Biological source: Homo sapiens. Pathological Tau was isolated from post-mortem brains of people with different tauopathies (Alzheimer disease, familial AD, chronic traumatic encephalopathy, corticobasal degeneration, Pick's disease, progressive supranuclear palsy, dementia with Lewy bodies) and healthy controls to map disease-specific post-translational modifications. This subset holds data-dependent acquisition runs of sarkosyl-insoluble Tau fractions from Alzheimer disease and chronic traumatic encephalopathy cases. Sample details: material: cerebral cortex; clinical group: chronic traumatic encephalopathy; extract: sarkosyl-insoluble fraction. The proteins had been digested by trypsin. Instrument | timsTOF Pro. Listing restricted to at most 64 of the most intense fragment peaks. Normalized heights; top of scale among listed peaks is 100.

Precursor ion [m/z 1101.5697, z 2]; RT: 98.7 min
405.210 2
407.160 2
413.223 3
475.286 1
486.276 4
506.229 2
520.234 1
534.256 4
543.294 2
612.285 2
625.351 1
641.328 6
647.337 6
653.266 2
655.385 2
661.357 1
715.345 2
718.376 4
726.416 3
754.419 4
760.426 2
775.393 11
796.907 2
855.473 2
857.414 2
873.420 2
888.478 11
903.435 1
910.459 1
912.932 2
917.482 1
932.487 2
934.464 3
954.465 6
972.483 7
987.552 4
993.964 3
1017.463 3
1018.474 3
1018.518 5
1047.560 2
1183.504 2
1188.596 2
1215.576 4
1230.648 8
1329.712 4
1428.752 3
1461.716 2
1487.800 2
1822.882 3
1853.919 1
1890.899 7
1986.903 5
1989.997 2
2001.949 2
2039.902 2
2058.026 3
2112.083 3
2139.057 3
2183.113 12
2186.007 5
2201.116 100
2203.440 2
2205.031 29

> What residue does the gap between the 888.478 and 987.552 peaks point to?
gap=99.074; residue=valine (V); residue mass=99.068

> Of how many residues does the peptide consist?
A total of 21 residues.

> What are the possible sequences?
VLVC[Propionamide]GGDGTVGWVLGALEETR (prob. 0.99)

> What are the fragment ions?
| m/z | ion |
|---|---|
| 405.210 | y_3 |
| 486.276 | b_4 |
| 534.256 | y_4 |
| 543.294 | b_5 |
| 647.337 | y_5 |
| 715.345 | b_7 |
| 718.376 | y_6 |
| 775.393 | y_7 |
| 873.420 | b_9 |
| 888.478 | y_8 |
| 954.465 | b_10-H2O |
| 972.483 | b_10 |
| 987.552 | y_9 |
| 1215.576 | b_12 |
| 1230.648 | y_11 |
| 1329.712 | y_12 |
| 1487.800 | y_14 |
| 1890.899 | y_18 |
| 1989.997 | y_19 |